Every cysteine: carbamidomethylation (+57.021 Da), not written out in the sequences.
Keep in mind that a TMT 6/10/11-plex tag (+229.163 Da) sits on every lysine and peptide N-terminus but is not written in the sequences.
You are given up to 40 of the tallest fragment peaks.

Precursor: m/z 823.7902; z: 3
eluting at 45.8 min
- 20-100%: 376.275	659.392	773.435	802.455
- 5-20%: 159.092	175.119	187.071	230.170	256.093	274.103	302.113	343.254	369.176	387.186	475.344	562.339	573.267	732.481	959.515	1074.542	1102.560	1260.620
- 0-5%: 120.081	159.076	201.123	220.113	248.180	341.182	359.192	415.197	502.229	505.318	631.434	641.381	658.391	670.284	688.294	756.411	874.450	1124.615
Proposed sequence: IVGGPM[Oxidation]RPEALGEVLSAPGAFR (prob. 0.60); RPMQDTRTMVEYSRIK (prob. 0.10); anything else (prob. 0.30)
Peak labels (first sequence): 802.455 p-CH4SO+++ | 230.170 cleaved tag | 175.119 y1 | 343.254 b1 | 120.081 immonium F

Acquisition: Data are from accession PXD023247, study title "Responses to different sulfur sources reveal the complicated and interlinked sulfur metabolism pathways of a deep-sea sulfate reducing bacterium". Species sampled: Oceanidesulfovibrio marinus. Experimental condition: run type: fraction series; strain: CS1; material: cells. The proteins were cleaved with trypsin. Instrument and fragmentation method: Q Exactive Plus, HCD.